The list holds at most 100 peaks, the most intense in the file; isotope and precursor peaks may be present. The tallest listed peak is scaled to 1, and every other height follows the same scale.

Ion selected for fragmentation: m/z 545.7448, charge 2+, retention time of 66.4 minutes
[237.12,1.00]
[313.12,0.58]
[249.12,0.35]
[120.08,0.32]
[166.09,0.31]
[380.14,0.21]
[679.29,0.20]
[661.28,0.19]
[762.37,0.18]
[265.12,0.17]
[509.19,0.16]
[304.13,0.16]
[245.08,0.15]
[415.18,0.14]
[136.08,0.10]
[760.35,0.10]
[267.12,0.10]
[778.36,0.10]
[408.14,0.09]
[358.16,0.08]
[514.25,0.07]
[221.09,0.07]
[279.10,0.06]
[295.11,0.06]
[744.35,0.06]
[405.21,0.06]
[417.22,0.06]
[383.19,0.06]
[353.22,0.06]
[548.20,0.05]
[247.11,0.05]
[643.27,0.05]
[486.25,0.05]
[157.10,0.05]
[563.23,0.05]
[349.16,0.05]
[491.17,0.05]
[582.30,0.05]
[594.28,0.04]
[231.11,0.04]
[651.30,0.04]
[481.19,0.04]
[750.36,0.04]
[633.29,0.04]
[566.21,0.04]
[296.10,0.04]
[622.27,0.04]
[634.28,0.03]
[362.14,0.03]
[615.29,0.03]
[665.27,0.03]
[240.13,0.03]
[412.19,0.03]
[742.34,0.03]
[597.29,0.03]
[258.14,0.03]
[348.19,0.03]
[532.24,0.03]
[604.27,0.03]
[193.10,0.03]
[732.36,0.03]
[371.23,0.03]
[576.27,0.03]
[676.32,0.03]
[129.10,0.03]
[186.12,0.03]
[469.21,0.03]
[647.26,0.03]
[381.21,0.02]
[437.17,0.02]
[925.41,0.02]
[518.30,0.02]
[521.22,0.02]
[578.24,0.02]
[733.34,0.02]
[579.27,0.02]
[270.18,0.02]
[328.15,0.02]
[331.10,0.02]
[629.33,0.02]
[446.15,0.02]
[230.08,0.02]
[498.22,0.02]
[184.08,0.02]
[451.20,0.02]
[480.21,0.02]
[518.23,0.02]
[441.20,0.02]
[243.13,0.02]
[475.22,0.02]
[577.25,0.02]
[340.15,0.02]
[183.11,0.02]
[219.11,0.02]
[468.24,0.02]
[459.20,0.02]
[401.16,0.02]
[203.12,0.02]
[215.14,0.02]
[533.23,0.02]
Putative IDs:
1) TYDEIGVM[+15.9949]F (0.99)
Mods: oxidation on M8
Chemical formula: C49H71N9O17S
Error: +5.7 ppm
Bonds covered: 7 of 8
From protein: Adenylate cyclase type 3 (ADCY3, O60266)
Protein positions: 918-926
Residues whose order the peaks leave open: T1-Y2
Peak identities: 120.08 -> imm. F, 129.10 -> int. GV-CO, 136.08 -> imm. Y, 157.10 -> int. GV, 166.09 -> y1, 215.14 -> int. EI-CO, 237.12 -> a2, 243.13 -> int. EI, 245.08 -> int. DE, 247.11 -> b2-H2O, 249.12 -> y2-CH4SO, 265.12 -> b2, 270.18 -> int. IGV, 279.10 -> int. YD, 295.11 -> y2-H2O, 304.13 -> int. GVM[+15.9949], 313.12 -> y2, 340.15 -> int. DEI-H2O, 348.19 -> y3-CH4SO, 358.16 -> int. DEI, 362.14 -> b3-H2O, 380.14 -> b3, 405.21 -> y4-CH4SO, 408.14 -> int. YDE, 412.19 -> y3, 415.18 -> int. DEIG, 417.22 -> int. IGVM[+15.9949], 469.21 -> y4, 481.19 -> a4, 491.17 -> b4-H2O, 509.19 -> b4, 518.30 -> y5-CH4SO, 521.22 -> int. YDEI, 582.30 -> y5, 594.28 -> a5, 604.27 -> b5-H2O, 622.27 -> b5, 651.30 -> a6, 661.28 -> b6-H2O, 679.29 -> b6, 750.36 -> a7, 760.35 -> b7-H2O, 762.37 -> y7-CH4SO, 778.36 -> b7

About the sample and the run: Sample organism: Homo sapiens. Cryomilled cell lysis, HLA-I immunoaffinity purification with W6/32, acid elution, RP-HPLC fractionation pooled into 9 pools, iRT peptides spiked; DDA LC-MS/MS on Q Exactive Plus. Sample details: strain: C1R.B*35:01; material: B-lymphoblastoid cells; genotype: transfected with HLA-B*35:01; treatment: uninfected; extract: HLA class I peptides immunopurified with W6/32 antibody; fraction: pool 2. Digestion enzyme: none used.